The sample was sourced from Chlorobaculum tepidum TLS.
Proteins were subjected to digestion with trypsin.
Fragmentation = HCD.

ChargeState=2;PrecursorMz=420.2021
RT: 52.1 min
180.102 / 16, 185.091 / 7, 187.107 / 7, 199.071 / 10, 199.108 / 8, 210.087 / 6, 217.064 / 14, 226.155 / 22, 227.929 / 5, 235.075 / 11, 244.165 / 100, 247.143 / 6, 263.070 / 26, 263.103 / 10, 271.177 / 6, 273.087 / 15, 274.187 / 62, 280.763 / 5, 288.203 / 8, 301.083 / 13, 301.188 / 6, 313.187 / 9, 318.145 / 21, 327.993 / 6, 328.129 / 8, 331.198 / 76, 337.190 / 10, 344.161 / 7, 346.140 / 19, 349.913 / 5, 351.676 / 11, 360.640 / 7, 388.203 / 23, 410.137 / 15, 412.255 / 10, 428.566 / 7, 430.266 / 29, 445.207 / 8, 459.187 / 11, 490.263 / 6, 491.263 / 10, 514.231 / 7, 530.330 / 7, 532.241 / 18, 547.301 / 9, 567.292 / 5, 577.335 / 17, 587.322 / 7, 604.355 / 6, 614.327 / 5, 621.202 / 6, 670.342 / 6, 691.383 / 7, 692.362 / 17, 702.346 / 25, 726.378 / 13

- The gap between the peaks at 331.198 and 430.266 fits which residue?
  Here the gap is 99.068, a match for valine (V) with its residue mass of 99.068.

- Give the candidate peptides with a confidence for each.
  M[+15.9949]DFVSPK
Probability: 99%

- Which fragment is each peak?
  244.165  y2
331.198  y3
430.266  y4
577.335  y5
692.362  y6
263.070  b2
410.137  b3
226.155  y2-H2O
313.187  y3-H2O
412.255  y4-H2O
199.071  b2-CH4SO
346.140  b3-CH4SO
445.207  b4-CH4SO
532.241  b5-CH4SO
235.075  a2
388.203  prec-CH4SO 2+

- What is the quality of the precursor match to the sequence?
  Theory gives m/z 420.2020; the error is then +0.2 ppm.

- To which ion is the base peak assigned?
  The peak at m/z 244.165 is y2: the last 2 residues (PK), charge 1+.

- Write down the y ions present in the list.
  y2, y3, y4, y5 and y6.

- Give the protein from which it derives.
  NAD(P)-binding domain-containing protein (CT0483, Q8KF49), residues 268 to 274.